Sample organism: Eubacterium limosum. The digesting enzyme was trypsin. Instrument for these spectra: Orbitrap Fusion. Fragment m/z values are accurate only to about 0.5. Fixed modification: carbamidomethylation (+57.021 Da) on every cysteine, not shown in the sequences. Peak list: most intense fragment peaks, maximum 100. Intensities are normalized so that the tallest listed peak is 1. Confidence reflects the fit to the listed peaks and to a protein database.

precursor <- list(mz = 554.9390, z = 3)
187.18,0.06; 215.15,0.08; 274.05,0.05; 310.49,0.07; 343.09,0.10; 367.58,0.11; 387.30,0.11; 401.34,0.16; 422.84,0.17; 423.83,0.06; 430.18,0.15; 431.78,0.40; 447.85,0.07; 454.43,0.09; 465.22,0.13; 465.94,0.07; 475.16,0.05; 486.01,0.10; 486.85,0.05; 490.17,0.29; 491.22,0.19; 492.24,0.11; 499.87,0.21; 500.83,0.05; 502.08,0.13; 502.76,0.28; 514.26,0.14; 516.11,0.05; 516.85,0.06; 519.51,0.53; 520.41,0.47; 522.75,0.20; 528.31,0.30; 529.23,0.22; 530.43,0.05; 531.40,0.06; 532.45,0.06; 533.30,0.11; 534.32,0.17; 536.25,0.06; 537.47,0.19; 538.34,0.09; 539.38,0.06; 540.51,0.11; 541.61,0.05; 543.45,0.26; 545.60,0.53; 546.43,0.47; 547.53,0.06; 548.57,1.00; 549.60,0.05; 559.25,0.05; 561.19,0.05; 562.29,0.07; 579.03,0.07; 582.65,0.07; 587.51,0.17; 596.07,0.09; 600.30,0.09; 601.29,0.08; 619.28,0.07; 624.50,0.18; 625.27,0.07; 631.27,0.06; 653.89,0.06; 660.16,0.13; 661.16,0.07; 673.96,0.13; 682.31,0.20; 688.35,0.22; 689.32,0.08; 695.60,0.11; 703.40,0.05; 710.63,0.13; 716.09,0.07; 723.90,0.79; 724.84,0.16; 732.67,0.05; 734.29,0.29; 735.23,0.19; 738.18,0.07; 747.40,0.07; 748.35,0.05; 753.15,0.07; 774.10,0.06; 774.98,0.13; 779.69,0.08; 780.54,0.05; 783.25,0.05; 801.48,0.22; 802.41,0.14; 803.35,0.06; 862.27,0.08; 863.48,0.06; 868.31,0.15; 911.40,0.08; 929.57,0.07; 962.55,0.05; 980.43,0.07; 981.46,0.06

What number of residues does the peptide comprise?
Residues: 14.

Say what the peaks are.
m/z 274.05: y2
m/z 401.34: b7²⁺
m/z 431.78: y7²⁺
m/z 465.22: b8²⁺
m/z 490.17: y4
m/z 516.85: y9²⁺
m/z 522.75: b9²⁺
m/z 587.51: b10²⁺
m/z 619.28: y5
m/z 631.27: b5
m/z 688.35: b6
m/z 689.32: b6 13C
m/z 695.60: b12²⁺
m/z 734.29: y6
m/z 801.48: b7
m/z 802.41: b7 13C
m/z 862.27: y7
m/z 929.57: b8

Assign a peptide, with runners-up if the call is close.
KLEEMGIQDEDTVR, probability 99%